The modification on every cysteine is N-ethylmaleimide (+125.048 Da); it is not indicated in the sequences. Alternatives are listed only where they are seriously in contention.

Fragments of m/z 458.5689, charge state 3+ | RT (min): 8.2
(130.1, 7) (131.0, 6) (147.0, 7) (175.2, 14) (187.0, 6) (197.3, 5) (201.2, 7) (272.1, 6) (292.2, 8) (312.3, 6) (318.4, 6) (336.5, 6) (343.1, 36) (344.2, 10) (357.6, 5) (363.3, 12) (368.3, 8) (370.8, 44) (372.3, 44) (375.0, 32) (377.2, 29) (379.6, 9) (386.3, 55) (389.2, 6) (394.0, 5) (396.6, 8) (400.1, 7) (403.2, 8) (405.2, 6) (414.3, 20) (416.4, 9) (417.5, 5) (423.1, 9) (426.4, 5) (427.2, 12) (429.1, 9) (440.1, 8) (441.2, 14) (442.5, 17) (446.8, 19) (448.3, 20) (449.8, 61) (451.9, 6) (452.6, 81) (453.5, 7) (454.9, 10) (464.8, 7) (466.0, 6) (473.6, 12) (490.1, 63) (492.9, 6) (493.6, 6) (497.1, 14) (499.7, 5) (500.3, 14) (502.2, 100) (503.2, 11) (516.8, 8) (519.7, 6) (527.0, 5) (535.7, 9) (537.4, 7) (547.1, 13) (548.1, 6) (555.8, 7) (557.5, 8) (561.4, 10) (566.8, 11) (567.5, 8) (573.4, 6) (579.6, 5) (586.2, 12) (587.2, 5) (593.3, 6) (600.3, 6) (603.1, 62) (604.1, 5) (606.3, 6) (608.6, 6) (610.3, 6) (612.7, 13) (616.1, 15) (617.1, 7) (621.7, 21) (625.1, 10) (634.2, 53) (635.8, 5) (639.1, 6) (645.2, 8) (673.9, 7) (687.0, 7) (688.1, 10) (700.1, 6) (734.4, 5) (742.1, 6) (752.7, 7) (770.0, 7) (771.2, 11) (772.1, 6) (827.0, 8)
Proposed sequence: RYAGVSHIDAER
Conf.: 99%
Modifications: none
Molecular formula: C58H92N20O19
Precursor error: +0.1 ppm
Bond coverage: 8 of 11
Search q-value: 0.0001
Neutral mass: 1372.685 Da
Peak annotations: {"175.2": "y1", "375.0": "y3", "490.1": "y4", "603.1": "y5", "370.8": "y6++", "414.3": "y7++", "448.3": "b4", "547.1": "b5", "634.2": "b6", "771.2": "b7", "386.3": "b7++", "442.5": "b8++", "500.3": "b9++", "535.7": "b10++", "586.2": "y5-NH3", "377.2": "b7-H2O++", "452.6": "precursor-H2O+++", "548.1": "b5 isotope", "587.2": "y5-NH3 isotope", "604.1": "y5 isotope", "772.1": "b7 isotope"}

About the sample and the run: Enzymatic digestion was performed using trypsin. The mass spectrometer used was Orbitrap Fusion Lumos, with HCD as the fragmentation method. Expect fragment mass errors of up to 0.5 m/z.